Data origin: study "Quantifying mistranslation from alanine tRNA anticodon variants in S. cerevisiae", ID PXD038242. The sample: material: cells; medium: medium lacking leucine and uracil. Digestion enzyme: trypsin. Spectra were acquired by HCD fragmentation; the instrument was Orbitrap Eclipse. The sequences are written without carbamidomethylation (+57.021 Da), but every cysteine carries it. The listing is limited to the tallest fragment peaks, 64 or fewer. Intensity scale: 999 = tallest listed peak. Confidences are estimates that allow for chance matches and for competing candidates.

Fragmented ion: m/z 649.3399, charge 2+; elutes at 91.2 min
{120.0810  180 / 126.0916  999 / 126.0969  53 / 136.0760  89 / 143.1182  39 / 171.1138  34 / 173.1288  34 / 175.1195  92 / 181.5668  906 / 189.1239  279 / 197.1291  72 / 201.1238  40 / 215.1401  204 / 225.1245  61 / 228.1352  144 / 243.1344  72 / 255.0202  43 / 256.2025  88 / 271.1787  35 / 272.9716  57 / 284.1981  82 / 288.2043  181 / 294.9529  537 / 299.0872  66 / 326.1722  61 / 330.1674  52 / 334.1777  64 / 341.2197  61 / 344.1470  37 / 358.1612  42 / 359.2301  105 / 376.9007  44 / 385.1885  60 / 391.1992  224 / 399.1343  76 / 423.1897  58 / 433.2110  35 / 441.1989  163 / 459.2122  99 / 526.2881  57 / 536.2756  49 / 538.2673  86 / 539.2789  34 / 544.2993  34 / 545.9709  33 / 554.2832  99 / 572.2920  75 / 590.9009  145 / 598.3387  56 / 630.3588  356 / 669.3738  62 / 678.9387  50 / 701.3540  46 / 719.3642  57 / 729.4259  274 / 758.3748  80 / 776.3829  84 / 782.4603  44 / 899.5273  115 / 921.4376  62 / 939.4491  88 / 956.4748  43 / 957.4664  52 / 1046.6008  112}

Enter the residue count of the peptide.
Residues: 11.

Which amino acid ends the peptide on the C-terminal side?
It is glycine (G).

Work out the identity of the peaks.
189.1239 y2, 359.2301 y3, 243.1344 b2, 459.2122 b4, 572.2920 b5, 719.3642 b6, 776.3829 b7, 939.4491 b8, 171.1138 y2-H2O, 341.2197 y3-H2O, 225.1245 b2-H2O, 326.1722 b3-H2O, 441.1989 b4-H2O, 554.2832 b5-H2O, 701.3540 b6-H2O, 758.3748 b7-H2O, 921.4376 b8-H2O, 215.1401 a2, 544.2993 a5, 330.1674 internal-LTD, 391.1992 internal-GYK(ac), 433.2110 internal-DLFG, 538.2673 internal-FGYK(ac), 120.0810 imm F, 126.0916 imm K(ac)-NH3, 136.0760 imm Y, 143.1182 imm K(ac)

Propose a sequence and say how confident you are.
ELTDLFGYK(ac)LG (prob. 0.99)

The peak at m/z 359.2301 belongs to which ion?
That peak, m/z 359.2301, is y3: the last 3 residues (KLG), charge 1+.